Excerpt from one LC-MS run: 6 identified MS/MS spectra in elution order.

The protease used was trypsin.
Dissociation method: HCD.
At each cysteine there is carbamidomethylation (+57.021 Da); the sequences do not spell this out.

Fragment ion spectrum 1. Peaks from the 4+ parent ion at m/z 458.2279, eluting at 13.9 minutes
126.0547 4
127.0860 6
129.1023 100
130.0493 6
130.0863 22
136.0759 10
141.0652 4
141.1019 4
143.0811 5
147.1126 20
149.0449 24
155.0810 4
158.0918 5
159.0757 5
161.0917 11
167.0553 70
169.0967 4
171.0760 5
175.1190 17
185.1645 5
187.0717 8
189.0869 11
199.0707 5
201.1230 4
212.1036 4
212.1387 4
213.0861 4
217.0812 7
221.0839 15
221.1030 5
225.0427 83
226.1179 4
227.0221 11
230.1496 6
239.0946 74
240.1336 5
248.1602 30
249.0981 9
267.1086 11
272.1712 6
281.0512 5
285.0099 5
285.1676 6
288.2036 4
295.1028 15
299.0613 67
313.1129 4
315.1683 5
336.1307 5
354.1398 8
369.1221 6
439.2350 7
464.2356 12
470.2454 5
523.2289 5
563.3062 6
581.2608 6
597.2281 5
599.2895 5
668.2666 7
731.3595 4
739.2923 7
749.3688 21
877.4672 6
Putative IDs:
1. TSEHENAALKGEVSETK (90%)
Fragment ions:
126.0547 4 unassigned
127.0860 6 unassigned
129.1023 100 y1-H2O
130.0493 6 unassigned
130.0863 22 y1-NH3
136.0759 10 unassigned
141.0652 4 unassigned
141.1019 4 unassigned
143.0811 5 unassigned
147.1126 20 y1
149.0449 24 unassigned
155.0810 4 unassigned
158.0918 5 unassigned
159.0757 5 unassigned
161.0917 11 a2
167.0553 70 unassigned
169.0967 4 unassigned
171.0760 5 b2-H2O
175.1190 17 unassigned
185.1645 5 unassigned
187.0717 8 unassigned
189.0869 11 b2
199.0707 5 unassigned
201.1230 4 unassigned
212.1036 4 unassigned
212.1387 4 unassigned
213.0861 4 unassigned
217.0812 7 unassigned
221.0839 15 unassigned
221.1030 5 unassigned
225.0427 83 unassigned
226.1179 4 unassigned
227.0221 11 unassigned
230.1496 6 y2-H2O
239.0946 74 unassigned
240.1336 5 unassigned
248.1602 30 y2
249.0981 9 unassigned
267.1086 11 unassigned
272.1712 6 unassigned
281.0512 5 unassigned
285.0099 5 unassigned
285.1676 6 unassigned
288.2036 4 unassigned
295.1028 15 unassigned
299.0613 67 unassigned
313.1129 4 unassigned
315.1683 5 unassigned
336.1307 5 unassigned
354.1398 8 unassigned
369.1221 6 unassigned
439.2350 7 y8^2+
464.2356 12 y4
470.2454 5 unassigned
523.2289 5 unassigned
563.3062 6 y5
581.2608 6 unassigned
597.2281 5 unassigned
599.2895 5 unassigned
668.2666 7 unassigned
731.3595 4 y7-H2O
739.2923 7 unassigned
749.3688 21 y7
877.4672 6 y8

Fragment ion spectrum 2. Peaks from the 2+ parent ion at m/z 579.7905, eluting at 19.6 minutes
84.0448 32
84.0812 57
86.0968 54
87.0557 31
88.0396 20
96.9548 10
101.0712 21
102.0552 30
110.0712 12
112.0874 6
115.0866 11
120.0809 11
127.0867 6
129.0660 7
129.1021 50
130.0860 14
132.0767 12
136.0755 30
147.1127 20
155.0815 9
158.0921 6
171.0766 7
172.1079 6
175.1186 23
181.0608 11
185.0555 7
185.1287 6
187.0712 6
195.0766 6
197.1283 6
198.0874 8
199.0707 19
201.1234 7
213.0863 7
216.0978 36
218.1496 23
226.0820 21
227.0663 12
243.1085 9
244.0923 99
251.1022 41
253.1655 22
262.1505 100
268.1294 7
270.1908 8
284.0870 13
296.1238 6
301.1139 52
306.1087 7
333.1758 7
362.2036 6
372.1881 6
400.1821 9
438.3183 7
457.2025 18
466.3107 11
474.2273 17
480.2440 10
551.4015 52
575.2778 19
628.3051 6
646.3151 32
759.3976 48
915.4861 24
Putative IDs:
1. NEGVLATPDSR (99%)
Fragment ions:
84.0448 32 imm E-H2O
84.0812 57 unassigned
86.0968 54 imm L/I
87.0557 31 a1
88.0396 20 imm D
96.9548 10 unassigned
101.0712 21 unassigned
102.0552 30 imm E
110.0712 12 unassigned
112.0874 6 imm R-NH3
115.0866 11 unassigned
120.0809 11 unassigned
127.0867 6 unassigned
129.0660 7 unassigned
129.1021 50 unassigned
130.0860 14 unassigned
132.0767 12 unassigned
136.0755 30 unassigned
147.1127 20 unassigned
155.0815 9 unassigned
158.0921 6 y1-NH3
171.0766 7 unassigned
172.1079 6 unassigned
175.1186 23 y1
181.0608 11 unassigned
185.0555 7 unassigned
185.1287 6 internal LA
187.0712 6 internal EG
195.0766 6 unassigned
197.1283 6 unassigned
198.0874 8 unassigned
199.0707 19 unassigned
201.1234 7 unassigned
213.0863 7 internal PD
216.0978 36 a2
218.1496 23 unassigned
226.0820 21 b2-H2O
227.0663 12 b2-NH3
243.1085 9 unassigned
244.0923 99 b2
251.1022 41 unassigned
253.1655 22 unassigned
262.1505 100 y2
268.1294 7 unassigned
270.1908 8 unassigned
284.0870 13 b3-NH3
296.1238 6 unassigned
301.1139 52 b3
306.1087 7 unassigned
333.1758 7 unassigned
362.2036 6 unassigned
372.1881 6 a4
400.1821 9 b4
438.3183 7 unassigned
457.2025 18 y4-NH3
466.3107 11 unassigned
474.2273 17 y4
480.2440 10 unassigned
551.4015 52 unassigned
575.2778 19 y5
628.3051 6 y6-H2O
646.3151 32 y6
759.3976 48 y7
915.4861 24 y9

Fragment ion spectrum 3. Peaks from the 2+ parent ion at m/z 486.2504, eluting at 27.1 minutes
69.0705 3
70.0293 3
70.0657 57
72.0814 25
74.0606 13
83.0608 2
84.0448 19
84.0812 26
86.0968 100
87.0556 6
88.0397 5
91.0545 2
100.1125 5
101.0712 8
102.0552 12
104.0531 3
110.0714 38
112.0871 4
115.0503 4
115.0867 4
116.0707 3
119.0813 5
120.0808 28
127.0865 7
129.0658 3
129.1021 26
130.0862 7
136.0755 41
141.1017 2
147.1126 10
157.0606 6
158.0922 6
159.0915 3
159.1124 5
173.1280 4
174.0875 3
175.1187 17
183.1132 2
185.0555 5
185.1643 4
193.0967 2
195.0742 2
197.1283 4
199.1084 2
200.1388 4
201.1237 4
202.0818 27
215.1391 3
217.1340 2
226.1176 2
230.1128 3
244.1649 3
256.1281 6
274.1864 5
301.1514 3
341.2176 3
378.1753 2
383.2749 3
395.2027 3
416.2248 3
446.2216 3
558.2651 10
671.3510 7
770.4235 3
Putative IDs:
1. SNVLYGYR (99%)
Fragment ions:
69.0705 3 unassigned
70.0293 3 unassigned
70.0657 57 unassigned
72.0814 25 imm V
74.0606 13 unassigned
83.0608 2 unassigned
84.0448 19 unassigned
84.0812 26 unassigned
86.0968 100 imm L/I
87.0556 6 imm N
88.0397 5 unassigned
91.0545 2 unassigned
100.1125 5 unassigned
101.0712 8 unassigned
102.0552 12 unassigned
104.0531 3 unassigned
110.0714 38 unassigned
112.0871 4 imm R-NH3
115.0503 4 unassigned
115.0867 4 unassigned
116.0707 3 unassigned
119.0813 5 unassigned
120.0808 28 unassigned
127.0865 7 unassigned
129.0658 3 unassigned
129.1021 26 unassigned
130.0862 7 unassigned
136.0755 41 imm Y
141.1017 2 unassigned
147.1126 10 unassigned
157.0606 6 unassigned
158.0922 6 y1-NH3
159.0915 3 unassigned
159.1124 5 unassigned
173.1280 4 unassigned
174.0875 3 a2
175.1187 17 y1
183.1132 2 unassigned
185.0555 5 b2-NH3
185.1643 4 unassigned
193.0967 2 unassigned
195.0742 2 unassigned
197.1283 4 unassigned
199.1084 2 unassigned
200.1388 4 unassigned
201.1237 4 unassigned
202.0818 27 b2
215.1391 3 unassigned
217.1340 2 unassigned
226.1176 2 unassigned
230.1128 3 unassigned
244.1649 3 unassigned
256.1281 6 unassigned
274.1864 5 unassigned
301.1514 3 b3
341.2176 3 unassigned
378.1753 2 y3-NH3
383.2749 3 unassigned
395.2027 3 y3
416.2248 3 unassigned
446.2216 3 unassigned
558.2651 10 y4
671.3510 7 y5
770.4235 3 y6

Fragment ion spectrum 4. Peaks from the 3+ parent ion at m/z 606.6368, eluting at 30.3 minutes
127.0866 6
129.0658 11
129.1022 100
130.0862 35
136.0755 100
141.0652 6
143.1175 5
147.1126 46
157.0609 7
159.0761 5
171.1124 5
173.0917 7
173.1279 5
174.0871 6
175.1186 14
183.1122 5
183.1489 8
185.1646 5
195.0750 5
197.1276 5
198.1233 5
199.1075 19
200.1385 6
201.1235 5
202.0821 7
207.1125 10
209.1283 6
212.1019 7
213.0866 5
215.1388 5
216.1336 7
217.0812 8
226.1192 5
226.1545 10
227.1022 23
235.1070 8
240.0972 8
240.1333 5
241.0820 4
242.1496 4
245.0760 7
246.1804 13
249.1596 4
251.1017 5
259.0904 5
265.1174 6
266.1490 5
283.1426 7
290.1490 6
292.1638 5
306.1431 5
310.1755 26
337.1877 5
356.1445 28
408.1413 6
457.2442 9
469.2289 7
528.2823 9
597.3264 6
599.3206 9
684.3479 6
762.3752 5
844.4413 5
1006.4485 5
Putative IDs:
1. KPEEISKDEYAAFYK (99%)
Fragment ions:
127.0866 6 unassigned
129.0658 11 unassigned
129.1022 100 y1-H2O
130.0862 35 y1-NH3
136.0755 100 imm Y
141.0652 6 unassigned
143.1175 5 unassigned
147.1126 46 y1
157.0609 7 unassigned
159.0761 5 unassigned
171.1124 5 unassigned
173.0917 7 unassigned
173.1279 5 unassigned
174.0871 6 unassigned
175.1186 14 unassigned
183.1122 5 unassigned
183.1489 8 unassigned
185.1646 5 unassigned
195.0750 5 unassigned
197.1276 5 unassigned
198.1233 5 unassigned
199.1075 19 unassigned
200.1385 6 unassigned
201.1235 5 unassigned
202.0821 7 unassigned
207.1125 10 unassigned
209.1283 6 b2-NH3
212.1019 7 unassigned
213.0866 5 unassigned
215.1388 5 unassigned
216.1336 7 unassigned
217.0812 8 unassigned
226.1192 5 unassigned
226.1545 10 b2
227.1022 23 unassigned
235.1070 8 unassigned
240.0972 8 unassigned
240.1333 5 unassigned
241.0820 4 unassigned
242.1496 4 unassigned
245.0760 7 unassigned
246.1804 13 unassigned
249.1596 4 unassigned
251.1017 5 unassigned
259.0904 5 unassigned
265.1174 6 unassigned
266.1490 5 unassigned
283.1426 7 unassigned
290.1490 6 internal AAF
292.1638 5 y2-H2O
306.1431 5 internal YAA
310.1755 26 y2
337.1877 5 b3-H2O
356.1445 28 internal PEE
408.1413 6 internal DEY
457.2442 9 y3
469.2289 7 internal PEEI
528.2823 9 y4
597.3264 6 b5
599.3206 9 y5
684.3479 6 b6
762.3752 5 y6
844.4413 5 unassigned
1006.4485 5 y8

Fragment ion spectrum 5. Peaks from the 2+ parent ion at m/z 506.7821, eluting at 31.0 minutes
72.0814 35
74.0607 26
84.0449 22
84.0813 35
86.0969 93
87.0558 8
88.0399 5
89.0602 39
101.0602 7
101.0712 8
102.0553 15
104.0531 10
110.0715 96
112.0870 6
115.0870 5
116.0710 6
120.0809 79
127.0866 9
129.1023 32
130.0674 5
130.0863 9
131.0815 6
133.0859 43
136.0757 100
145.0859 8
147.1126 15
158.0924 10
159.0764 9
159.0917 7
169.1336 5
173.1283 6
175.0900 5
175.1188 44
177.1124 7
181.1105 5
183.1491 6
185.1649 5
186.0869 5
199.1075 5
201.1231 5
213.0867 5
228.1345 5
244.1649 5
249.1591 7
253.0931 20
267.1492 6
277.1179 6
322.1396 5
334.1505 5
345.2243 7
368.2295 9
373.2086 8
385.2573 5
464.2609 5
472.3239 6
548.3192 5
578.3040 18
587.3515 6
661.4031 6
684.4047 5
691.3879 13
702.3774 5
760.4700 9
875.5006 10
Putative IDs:
1. HDVLYPIR (99%)
Fragment ions:
72.0814 35 imm V
74.0607 26 unassigned
84.0449 22 unassigned
84.0813 35 unassigned
86.0969 93 imm L/I
87.0558 8 unassigned
88.0399 5 imm D
89.0602 39 unassigned
101.0602 7 unassigned
101.0712 8 unassigned
102.0553 15 unassigned
104.0531 10 unassigned
110.0715 96 imm H
112.0870 6 imm R-NH3
115.0870 5 unassigned
116.0710 6 unassigned
120.0809 79 unassigned
127.0866 9 unassigned
129.1023 32 unassigned
130.0674 5 unassigned
130.0863 9 unassigned
131.0815 6 unassigned
133.0859 43 unassigned
136.0757 100 imm Y
145.0859 8 unassigned
147.1126 15 unassigned
158.0924 10 y1-NH3
159.0764 9 unassigned
159.0917 7 unassigned
169.1336 5 unassigned
173.1283 6 unassigned
175.0900 5 unassigned
175.1188 44 y1
177.1124 7 unassigned
181.1105 5 unassigned
183.1491 6 unassigned
185.1649 5 unassigned
186.0869 5 unassigned
199.1075 5 unassigned
201.1231 5 unassigned
213.0867 5 unassigned
228.1345 5 unassigned
244.1649 5 unassigned
249.1591 7 unassigned
253.0931 20 b2
267.1492 6 unassigned
277.1179 6 unassigned
322.1396 5 unassigned
334.1505 5 b3-H2O
345.2243 7 unassigned
368.2295 9 y3-NH3
373.2086 8 unassigned
385.2573 5 y3
464.2609 5 unassigned
472.3239 6 unassigned
548.3192 5 y4
578.3040 18 unassigned
587.3515 6 unassigned
661.4031 6 y5
684.4047 5 unassigned
691.3879 13 unassigned
702.3774 5 unassigned
760.4700 9 y6
875.5006 10 y7
Likely co-fragmented peptide: TGYINAAFR/2 at m/z 506.76, with b2 159.0764, b3 322.1396, y4 464.2609, y5 578.3040, y6 691.3879

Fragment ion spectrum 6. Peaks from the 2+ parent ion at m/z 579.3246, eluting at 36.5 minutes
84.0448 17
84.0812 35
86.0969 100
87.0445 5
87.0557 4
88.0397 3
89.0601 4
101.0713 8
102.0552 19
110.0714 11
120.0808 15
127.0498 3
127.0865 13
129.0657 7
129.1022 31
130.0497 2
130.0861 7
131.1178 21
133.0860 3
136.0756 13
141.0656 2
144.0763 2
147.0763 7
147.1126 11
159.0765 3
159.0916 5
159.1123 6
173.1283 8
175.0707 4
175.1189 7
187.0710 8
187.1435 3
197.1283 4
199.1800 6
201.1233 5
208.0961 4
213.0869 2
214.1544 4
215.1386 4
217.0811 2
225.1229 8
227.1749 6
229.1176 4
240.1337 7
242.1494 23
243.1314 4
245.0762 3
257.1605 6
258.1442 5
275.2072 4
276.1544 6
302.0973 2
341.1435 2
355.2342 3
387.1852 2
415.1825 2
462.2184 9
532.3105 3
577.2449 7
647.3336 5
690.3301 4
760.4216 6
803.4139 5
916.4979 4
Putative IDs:
1. LQILIDGEEK (99%)
Fragment ions:
84.0448 17 imm E-H2O
84.0812 35 imm K-NH3
86.0969 100 imm L/I
87.0445 5 unassigned
87.0557 4 unassigned
88.0397 3 imm D
89.0601 4 unassigned
101.0713 8 imm Q
102.0552 19 imm E
110.0714 11 unassigned
120.0808 15 unassigned
127.0498 3 unassigned
127.0865 13 unassigned
129.0657 7 unassigned
129.1022 31 y1-H2O
130.0497 2 unassigned
130.0861 7 y1-NH3
131.1178 21 unassigned
133.0860 3 unassigned
136.0756 13 unassigned
141.0656 2 unassigned
144.0763 2 unassigned
147.0763 7 unassigned
147.1126 11 y1
159.0765 3 unassigned
159.0916 5 unassigned
159.1123 6 unassigned
173.1283 8 unassigned
175.0707 4 unassigned
175.1189 7 unassigned
187.0710 8 unassigned
187.1435 3 unassigned
197.1283 4 unassigned
199.1800 6 unassigned
201.1233 5 unassigned
208.0961 4 unassigned
213.0869 2 unassigned
214.1544 4 a2
215.1386 4 unassigned
217.0811 2 unassigned
225.1229 8 b2-NH3
227.1749 6 unassigned
229.1176 4 unassigned
240.1337 7 unassigned
242.1494 23 b2
243.1314 4 unassigned
245.0762 3 unassigned
257.1605 6 unassigned
258.1442 5 y2-H2O
275.2072 4 unassigned
276.1544 6 y2
302.0973 2 internal DGE
341.1435 2 unassigned
355.2342 3 b3
387.1852 2 y3-H2O
415.1825 2 internal IDGE
462.2184 9 y4
532.3105 3 unassigned
577.2449 7 y5
647.3336 5 unassigned
690.3301 4 y6
760.4216 6 unassigned
803.4139 5 y7
916.4979 4 y8